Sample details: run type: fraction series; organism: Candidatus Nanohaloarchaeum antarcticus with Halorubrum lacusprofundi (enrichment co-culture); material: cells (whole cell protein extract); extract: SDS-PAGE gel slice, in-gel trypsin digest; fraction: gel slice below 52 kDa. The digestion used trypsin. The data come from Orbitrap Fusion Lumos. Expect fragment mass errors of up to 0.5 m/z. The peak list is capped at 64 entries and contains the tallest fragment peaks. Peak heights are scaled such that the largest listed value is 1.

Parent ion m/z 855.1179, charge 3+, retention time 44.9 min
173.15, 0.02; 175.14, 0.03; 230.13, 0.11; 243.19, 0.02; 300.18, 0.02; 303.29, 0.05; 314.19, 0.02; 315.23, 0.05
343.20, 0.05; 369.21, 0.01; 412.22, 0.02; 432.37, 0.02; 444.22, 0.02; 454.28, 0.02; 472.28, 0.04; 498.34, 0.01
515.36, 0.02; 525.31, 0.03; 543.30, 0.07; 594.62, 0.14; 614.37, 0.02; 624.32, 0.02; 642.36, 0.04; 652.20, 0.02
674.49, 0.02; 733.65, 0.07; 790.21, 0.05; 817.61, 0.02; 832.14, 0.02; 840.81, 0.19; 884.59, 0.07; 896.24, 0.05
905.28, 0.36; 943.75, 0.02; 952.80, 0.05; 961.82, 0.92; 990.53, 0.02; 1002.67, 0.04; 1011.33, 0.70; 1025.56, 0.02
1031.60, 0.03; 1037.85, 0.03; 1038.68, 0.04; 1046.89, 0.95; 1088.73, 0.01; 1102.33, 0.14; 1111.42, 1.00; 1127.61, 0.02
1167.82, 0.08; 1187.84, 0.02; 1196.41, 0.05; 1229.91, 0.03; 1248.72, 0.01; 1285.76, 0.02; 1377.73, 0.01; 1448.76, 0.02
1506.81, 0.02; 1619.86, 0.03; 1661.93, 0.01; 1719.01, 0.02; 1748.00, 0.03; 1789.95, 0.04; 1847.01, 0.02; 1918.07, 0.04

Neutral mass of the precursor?
From (m/z − 1.00728) × 3 we get 2562.332 Da.

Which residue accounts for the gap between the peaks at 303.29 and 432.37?
The observed gap, 129.08, agrees with the residue mass of glutamate (E), 129.04.

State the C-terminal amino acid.
Arginine, R.

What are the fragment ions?
b2 at 173.15, y1 at 175.14, b3 at 230.13, y2 at 303.29, a4 at 315.23, b4 at 343.20, y3 at 432.37, b5-H2O at 454.28, b5 at 472.28, b6-H2O at 525.31, y9++ at 594.62, b7 at 642.36, y10++ at 652.20, y11++ at 733.65, y12++ at 790.21, y13++ or b15++ at 840.81, y14-H2O++ at 896.24, y14++ at 905.28, y15-H2O++ at 952.80, y15++ at 961.82, y16++ at 1011.33, y8 at 1031.60, y17-H2O++ at 1037.85, y17++ at 1046.89, y18-H2O++ at 1102.33, y18++ at 1111.42, y19++ at 1167.82, y9 at 1187.84, y20++ at 1196.41, y11-NH3 at 1448.76

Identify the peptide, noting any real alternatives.
DGGLEAVIETLYDRFPIIEEKR (firm)

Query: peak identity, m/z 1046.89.
m/z 1046.89 represents y17++, namely the last 17 residues (AVIETLYDRFPIIEEKR), charge 2+.

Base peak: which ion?
Ion: y18++. m/z: 1111.42. Corresponds to the last 18 residues (EAVIETLYDRFPIIEEKR), charge 2+.

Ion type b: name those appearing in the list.
b2, b3, b4, b5 and b7.